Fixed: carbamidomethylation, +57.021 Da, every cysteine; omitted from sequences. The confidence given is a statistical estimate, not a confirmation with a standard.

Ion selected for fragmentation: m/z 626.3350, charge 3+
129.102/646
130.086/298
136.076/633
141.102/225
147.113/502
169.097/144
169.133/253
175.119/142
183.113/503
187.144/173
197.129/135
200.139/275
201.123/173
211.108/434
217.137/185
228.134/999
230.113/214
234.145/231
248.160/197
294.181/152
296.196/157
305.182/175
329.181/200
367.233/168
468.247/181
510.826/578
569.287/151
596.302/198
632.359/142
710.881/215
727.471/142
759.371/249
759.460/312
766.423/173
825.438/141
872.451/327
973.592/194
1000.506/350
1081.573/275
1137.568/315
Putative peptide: LNTQVALHQLYQYASK
Certainty: very strong
Mods: none | Monoisotopic mass: 1875.9843 Da | Precursor mass error: -0.6 ppm | Share of listed intensity explained: 60% | Bonds covered: 12 of 15 | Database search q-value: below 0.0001 | Observed mass: 1875.983 Da | Stretches of unproven order: L1-N2, V5-L7
Peak identities:
129.102/646 (y1-H2O)
130.086/298 (y1-NH3)
136.076/633 (imm(Y))
141.102/225 (?)
147.113/502 (y1)
169.097/144 (?)
169.133/253 (?)
175.119/142 (?)
183.113/503 (?)
187.144/173 (?)
197.129/135 (?)
200.139/275 (a2)
201.123/173 (?)
211.108/434 (b2-NH3)
217.137/185 (?)
228.134/999 (b2)
230.113/214 (int. TQ)
234.145/231 (y2)
248.160/197 (?)
294.181/152 (?)
296.196/157 (?)
305.182/175 (y3)
329.181/200 (b3)
367.233/168 (?)
468.247/181 (y4)
510.826/578 (?)
569.287/151 (y9(2+))
596.302/198 (y5)
632.359/142 (?)
710.881/215 (y12(2+))
727.471/142 (?)
759.371/249 (y6)
759.460/312 (?)
766.423/173 (?)
825.438/141 (y14(2+))
872.451/327 (y7)
973.592/194 (?)
1000.506/350 (y8)
1081.573/275 (?)
1137.568/315 (y9)

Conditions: In terms of species, the sample is from Dicentrarchus labrax. Experimental condition: material: liver; time: 85 days of feeding. The enzyme used for digestion was trypsin. The data come from Q Exactive.